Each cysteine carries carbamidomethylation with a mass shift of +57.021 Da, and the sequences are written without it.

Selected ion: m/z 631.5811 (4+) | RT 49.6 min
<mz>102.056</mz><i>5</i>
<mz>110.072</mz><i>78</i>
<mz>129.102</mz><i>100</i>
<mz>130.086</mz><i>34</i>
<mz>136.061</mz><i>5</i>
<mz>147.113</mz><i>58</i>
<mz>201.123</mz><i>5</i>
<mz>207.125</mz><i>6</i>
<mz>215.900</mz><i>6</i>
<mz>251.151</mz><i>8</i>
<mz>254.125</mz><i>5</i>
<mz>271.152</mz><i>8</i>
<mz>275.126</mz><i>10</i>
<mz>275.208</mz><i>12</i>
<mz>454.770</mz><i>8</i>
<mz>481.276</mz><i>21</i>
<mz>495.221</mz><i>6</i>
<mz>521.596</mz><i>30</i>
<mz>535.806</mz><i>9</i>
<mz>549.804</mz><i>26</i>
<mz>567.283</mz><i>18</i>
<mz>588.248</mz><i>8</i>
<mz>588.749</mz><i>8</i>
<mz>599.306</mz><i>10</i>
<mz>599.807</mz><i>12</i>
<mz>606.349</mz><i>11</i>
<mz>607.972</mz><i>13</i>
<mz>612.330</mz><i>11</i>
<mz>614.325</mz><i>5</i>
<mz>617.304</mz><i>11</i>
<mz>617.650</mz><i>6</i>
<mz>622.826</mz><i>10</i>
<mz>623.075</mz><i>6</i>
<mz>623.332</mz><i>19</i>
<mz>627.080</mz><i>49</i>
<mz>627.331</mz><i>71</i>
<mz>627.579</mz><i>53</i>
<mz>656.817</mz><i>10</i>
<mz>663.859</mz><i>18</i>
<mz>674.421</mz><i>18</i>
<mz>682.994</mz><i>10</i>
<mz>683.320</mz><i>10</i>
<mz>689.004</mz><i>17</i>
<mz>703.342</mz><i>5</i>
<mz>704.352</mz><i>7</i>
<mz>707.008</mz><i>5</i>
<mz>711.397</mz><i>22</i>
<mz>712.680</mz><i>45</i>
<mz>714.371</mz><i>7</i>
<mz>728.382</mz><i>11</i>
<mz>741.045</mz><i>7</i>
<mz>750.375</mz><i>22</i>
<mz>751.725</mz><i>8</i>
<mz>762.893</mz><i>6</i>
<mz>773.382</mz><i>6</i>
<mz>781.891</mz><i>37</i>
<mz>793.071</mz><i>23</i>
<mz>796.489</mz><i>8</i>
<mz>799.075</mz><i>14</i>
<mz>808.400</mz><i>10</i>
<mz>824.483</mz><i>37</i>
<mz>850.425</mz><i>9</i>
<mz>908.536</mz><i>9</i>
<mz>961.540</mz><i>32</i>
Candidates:
1. NRPLMVIHHLDECPHSQALKK | 99%
Modifications: only the fixed ones; Chemical formula: C109H179N35O30S2; Theoretical neutral mass: 2522.2999 Da; Share of listed intensity explained: 86%; Bond coverage: 15 of 20; Source protein: Anterior gradient protein 2 homolog (Agr2, O88312); Protein positions: 69-89; Taxon: Mus musculus; Measured neutral mass: 2522.295 Da; Termini: one end was not made by the enzyme; Order not shown by the fragments: N1-R2, P3-M5, P14-H15, S16-Q17
Peak labels:
  129.10 y1-H2O
  110.07 Imm-H
  627.33 parent-NH3 4+
  147.11 y1
  627.58 parent-NH3 4+ iso1
  627.08 parent-H2O 4+
  712.68 b18 3+
  824.48 b7
  781.89 y13 2+
  130.09 y1-NH3
  961.54 b8
  521.60 y13 3+
  549.80 b9 2+
  793.07 b20 3+
  711.40 b6
  750.38 b19 3+
  481.28 b8 2+
  567.28 y14 3+
  674.42 y6
  663.86 b11 2+
  689.00 b17 3+
  275.21 y2
  599.81 y10 2+ iso1
  728.38 b12 2+
  612.33 b5
  617.30 b15 3+
  606.35 b10 2+
  599.31 y10 2+
  275.13 internal HH
  808.40 b13 2+
  656.82 y11 2+
  908.54 y8
  850.43 y14 2+
  271.15 b2
  251.15 internal IH
  454.77 y8 2+
  796.49 a7
  751.73 y19 3+
  704.35 y12-H2O 2+
  773.38 y13-NH3 2+
  495.22 internal HLDE
  254.13 b2-NH3
  102.06 Imm-E

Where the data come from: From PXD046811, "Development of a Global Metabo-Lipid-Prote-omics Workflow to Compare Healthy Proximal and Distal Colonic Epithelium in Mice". The sample originates from Mus musculus. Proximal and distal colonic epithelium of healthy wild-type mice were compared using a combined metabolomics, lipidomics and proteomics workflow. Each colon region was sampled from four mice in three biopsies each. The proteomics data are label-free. Proteins were cut into peptides with trypsin. Instrument: Q Exactive HF-X; fragmentation: HCD.